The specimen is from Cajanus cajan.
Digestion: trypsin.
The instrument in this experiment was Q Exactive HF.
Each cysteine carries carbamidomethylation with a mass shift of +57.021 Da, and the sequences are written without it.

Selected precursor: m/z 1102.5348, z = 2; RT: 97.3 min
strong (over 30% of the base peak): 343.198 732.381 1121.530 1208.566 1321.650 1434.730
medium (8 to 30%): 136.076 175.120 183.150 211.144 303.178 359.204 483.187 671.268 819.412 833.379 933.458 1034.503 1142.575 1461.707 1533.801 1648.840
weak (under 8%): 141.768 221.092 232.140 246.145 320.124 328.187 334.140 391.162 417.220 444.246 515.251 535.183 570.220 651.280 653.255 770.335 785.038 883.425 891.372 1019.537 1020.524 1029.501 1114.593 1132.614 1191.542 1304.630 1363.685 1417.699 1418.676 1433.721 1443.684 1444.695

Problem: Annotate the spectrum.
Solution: 175.12 y(1) | 232.14 y(2) | 303.18 y(3) | 417.22 y(4) | 732.38 y(7) | 819.41 y(8) | 933.46 y(9) | 1034.50 y(10) | 1121.53 y(11) | 1208.57 y(12) | 1321.65 y(13) | 1434.73 y(14) | 1533.80 y(15) | 1648.84 y(16) | 671.27 b(6) | 770.34 b(7) | 883.43 b(8) | 1191.54 y(12)-NH3 | 1304.63 y(13)-NH3 | 1417.70 y(14)-NH3 | 334.14 b(3)-H2O | 391.16 b(4)-H2O | 653.26 b(6)-H2O | 221.09 int YG | 320.12 int GFD | 328.19 int DVL | 483.19 int YGFD | 136.08 imm. Y

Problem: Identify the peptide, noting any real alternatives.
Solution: TSYGFDVLLSSTNSPAFNAGR, probability 99%

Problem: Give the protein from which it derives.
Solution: photosystem I (KK1_042106, A0A151R2E0), residues 473 to 493; the same sequence is also encoded elsewhere (other genes: 2).

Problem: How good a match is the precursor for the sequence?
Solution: Theory gives m/z 1102.5346; the error is then +0.2 ppm.

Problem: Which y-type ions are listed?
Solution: y1, y2, y3, y4, y7, y8, y9, y10, y11, y12, y13, y14, y15 and y16.